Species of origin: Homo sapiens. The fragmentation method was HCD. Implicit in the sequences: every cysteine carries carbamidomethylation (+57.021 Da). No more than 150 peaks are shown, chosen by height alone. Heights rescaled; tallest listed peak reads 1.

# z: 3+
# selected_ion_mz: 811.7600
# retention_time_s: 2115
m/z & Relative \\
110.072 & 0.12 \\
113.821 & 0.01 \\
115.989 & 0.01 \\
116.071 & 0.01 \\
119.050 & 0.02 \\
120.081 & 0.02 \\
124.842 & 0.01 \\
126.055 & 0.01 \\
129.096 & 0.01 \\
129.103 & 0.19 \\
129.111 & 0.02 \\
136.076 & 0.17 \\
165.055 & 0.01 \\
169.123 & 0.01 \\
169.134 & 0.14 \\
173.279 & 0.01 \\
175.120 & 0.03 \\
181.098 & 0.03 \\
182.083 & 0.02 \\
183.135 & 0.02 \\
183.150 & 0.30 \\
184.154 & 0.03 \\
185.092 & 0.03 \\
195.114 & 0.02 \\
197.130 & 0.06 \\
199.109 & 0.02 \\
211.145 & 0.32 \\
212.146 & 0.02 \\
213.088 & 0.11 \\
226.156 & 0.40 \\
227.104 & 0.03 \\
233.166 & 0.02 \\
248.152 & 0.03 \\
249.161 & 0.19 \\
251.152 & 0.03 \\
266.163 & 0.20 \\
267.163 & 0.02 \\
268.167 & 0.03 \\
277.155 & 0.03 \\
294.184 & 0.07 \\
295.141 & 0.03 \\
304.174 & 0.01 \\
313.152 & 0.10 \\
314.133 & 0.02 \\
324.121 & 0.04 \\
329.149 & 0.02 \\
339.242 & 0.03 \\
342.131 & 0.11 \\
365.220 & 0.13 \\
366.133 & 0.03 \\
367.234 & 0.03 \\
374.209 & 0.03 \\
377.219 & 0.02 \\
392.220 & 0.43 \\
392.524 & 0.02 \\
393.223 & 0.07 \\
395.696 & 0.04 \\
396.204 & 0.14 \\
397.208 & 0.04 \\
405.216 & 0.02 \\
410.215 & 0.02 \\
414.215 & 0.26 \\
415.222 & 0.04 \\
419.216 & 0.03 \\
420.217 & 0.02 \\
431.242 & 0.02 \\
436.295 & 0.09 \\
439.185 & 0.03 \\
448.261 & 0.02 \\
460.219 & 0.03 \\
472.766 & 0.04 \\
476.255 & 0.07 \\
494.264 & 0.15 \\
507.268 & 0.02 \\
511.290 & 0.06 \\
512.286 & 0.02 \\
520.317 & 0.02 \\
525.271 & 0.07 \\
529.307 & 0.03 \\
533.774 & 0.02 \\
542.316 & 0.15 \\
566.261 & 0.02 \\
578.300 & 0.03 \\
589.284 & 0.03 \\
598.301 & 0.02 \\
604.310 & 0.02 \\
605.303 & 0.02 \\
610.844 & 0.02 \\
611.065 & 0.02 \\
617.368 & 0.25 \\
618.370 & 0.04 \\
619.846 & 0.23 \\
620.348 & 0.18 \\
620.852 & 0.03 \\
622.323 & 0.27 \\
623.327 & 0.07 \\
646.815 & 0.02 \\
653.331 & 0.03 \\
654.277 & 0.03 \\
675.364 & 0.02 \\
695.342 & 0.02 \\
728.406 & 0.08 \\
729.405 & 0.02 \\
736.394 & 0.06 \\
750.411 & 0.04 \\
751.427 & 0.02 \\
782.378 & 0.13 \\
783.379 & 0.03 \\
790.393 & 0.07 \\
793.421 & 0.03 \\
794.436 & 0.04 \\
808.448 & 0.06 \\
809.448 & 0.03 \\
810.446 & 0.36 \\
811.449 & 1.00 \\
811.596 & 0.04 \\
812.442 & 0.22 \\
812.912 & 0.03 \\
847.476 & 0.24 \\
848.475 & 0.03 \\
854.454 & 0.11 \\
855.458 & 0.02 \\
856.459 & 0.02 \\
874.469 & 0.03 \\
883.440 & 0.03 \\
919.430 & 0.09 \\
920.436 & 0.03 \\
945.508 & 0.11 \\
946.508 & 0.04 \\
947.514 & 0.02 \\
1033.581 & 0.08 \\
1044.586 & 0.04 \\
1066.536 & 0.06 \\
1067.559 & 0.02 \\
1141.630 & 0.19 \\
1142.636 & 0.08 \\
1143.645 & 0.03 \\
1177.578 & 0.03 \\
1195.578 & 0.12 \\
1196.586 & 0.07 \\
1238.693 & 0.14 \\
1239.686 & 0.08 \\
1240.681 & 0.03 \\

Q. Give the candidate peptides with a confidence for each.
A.
  YIHKPTNPDEPPVAEQPKPLY (prob. 0.99)

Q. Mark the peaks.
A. 182.083 -> y(1), 392.220 -> y(3), 520.317 -> y(4), 617.368 -> y(5), 874.469 -> y(7), 945.508 -> y(8), 1044.586 -> y(9), 1141.630 -> y(10), 1238.693 -> y(11), 619.846 -> y(11)^2, 277.155 -> b(2), 414.215 -> b(3), 542.316 -> b(4), 854.454 -> b(7), 476.255 -> b(8)^2, 1066.536 -> b(9), 533.774 -> b(9)^2, 1195.578 -> b(10), 598.301 -> b(10)^2, 646.815 -> b(11)^2, 695.342 -> b(12)^2, 374.209 -> y(3)-H2O, 728.406 -> y(6)-NH3, 856.459 -> y(7)-H2O, 610.844 -> y(11)-H2O^2, 675.364 -> y(12)-H2O^2, 396.204 -> b(3)-H2O, 419.216 -> b(7)-NH3^2, 1177.578 -> b(10)-H2O, 589.284 -> b(10)-H2O^2, 249.161 -> a(2), 169.134 -> internal PV-CO, 181.098 -> internal PT-H2O, 183.150 -> internal PL-CO, 185.092 -> internal PD-CO, 195.114 -> internal PP, 197.130 -> internal PV, 199.109 -> internal PT, 211.145 -> internal PL, 213.088 -> internal PD, 226.156 -> internal KP, 227.104 -> internal EP, 251.152 -> internal IH, 266.163 -> internal HK, 268.167 -> internal PVA, 294.184 -> internal PPV, 295.141 -> internal PTN-H2O, 313.152 -> internal PTN, 324.121 -> internal PDE-H2O, 329.149 -> internal AEQ, 339.242 -> internal KPL, 342.131 -> internal PDE, 365.220 -> internal PPVA, 397.208 -> internal PVAE, 436.295 -> internal PKPL, 439.185 -> internal PDEP, 494.264 -> internal PPVAE, 525.271 -> internal PVAEQ, 622.323 -> internal PPVAEQ, 654.277 -> internal PTNPDE, 110.072 -> Imm-H, 136.076 -> Imm-Y, 184.154 -> internal PL-CO 13C, 212.146 -> internal PL 13C, 393.223 -> y(3) 13C, 415.222 -> b(3) 13C, 618.370 -> y(5) 13C, 620.348 -> y(11)^2 13C, 620.852 -> y(11)^2 13C2, 623.327 -> internal PPVAEQ 13C, 729.405 -> y(6)-NH3 13C, 855.458 -> b(7) 13C, 946.508 -> y(8) 13C, 947.514 -> y(8) 13C2, 1142.636 -> y(10) 13C, 1143.645 -> y(10) 13C2, 1196.586 -> b(10) 13C, 1239.686 -> y(11) 13C, 1240.681 -> y(11) 13C2

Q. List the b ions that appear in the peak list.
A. b2, b3, b4, b7, b8, b9, b10, b11 and b12.

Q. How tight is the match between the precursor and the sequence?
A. With a calculated m/z of 811.7531, the error comes to +8.4 ppm.

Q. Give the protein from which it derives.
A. Centrosomal protein of 76 kDa (CEP76, Q8TAP6), residues 431 to 451.

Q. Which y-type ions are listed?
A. y1, y3, y4, y5, y7, y8, y9, y10 and y11.